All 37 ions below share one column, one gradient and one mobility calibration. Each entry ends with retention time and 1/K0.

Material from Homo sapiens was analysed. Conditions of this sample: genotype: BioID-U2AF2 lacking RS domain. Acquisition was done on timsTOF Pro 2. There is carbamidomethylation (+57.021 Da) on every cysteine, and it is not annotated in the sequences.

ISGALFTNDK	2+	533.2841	50.7	0.902
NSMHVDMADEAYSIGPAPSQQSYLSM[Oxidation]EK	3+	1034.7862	69.6	1.059
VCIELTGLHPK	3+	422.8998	56.9	0.776
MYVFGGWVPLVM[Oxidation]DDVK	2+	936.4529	98.0	1.154
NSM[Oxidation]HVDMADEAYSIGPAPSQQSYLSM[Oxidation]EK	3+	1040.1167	64.8	1.043
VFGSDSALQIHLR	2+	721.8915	64.1	1.076
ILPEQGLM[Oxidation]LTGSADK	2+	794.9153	62.7	1.062
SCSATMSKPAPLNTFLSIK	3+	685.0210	72.8	0.877
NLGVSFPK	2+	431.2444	56.3	0.801
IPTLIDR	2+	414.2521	54.0	0.797
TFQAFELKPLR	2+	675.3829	66.0	1.028
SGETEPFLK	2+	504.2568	47.2	0.887
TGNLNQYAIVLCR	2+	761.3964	68.4	1.042
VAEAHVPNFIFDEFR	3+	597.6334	82.6	0.839
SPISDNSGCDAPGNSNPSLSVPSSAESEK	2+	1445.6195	56.9	1.359
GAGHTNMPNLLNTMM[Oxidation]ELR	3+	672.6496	76.9	0.878
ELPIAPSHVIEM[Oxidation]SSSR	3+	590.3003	58.2	0.869
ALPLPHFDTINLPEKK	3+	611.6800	73.0	0.924
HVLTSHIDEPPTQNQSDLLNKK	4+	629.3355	46.9	0.949
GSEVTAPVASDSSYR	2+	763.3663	43.9	1.042
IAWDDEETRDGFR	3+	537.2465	55.2	0.859
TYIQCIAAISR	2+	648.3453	64.3	0.987
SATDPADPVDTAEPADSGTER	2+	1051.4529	48.3	1.166
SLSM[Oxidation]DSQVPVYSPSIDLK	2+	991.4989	72.6	1.180
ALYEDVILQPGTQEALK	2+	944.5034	77.2	1.173
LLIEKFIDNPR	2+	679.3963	68.4	1.057
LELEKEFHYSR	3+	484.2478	49.3	0.824
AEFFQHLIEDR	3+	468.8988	67.3	0.827
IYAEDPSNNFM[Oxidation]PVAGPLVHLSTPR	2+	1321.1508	77.8	1.313
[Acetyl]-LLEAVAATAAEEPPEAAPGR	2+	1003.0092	82.7	1.224
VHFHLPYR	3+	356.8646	43.6	0.739
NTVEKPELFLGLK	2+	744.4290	67.1	1.090
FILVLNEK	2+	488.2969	67.7	0.868
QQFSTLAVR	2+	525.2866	48.8	0.905
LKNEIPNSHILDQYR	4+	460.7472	55.3	0.833
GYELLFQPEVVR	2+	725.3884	81.1	1.013
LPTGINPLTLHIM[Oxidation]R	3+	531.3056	71.8	0.845